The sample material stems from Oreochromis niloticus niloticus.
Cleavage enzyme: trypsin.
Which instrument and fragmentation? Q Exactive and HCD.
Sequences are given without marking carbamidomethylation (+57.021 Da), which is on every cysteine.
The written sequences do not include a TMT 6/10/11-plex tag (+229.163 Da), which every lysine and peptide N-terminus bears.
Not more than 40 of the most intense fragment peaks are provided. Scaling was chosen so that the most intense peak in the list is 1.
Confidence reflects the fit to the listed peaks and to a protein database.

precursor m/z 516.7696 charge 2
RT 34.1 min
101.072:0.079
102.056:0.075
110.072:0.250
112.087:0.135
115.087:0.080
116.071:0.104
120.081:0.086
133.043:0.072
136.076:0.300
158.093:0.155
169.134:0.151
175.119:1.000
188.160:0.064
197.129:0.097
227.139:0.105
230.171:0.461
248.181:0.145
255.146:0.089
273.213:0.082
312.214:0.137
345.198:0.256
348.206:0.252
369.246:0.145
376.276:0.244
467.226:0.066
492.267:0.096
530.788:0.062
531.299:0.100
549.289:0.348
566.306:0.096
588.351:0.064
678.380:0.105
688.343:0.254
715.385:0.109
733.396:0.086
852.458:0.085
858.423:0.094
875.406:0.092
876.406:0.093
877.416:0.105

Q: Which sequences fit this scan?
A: DFGPPDR
ID confidence: highly likely, 90%
Alternative assignments: none close

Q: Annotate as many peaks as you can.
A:
175.119,y1
230.171,intact tag
549.289,b3
345.198,b1
688.343,y6
158.093,y1-17
112.087,R-17 immonium
492.267,b2
858.423,b6
120.081,F immonium
467.226,y4-17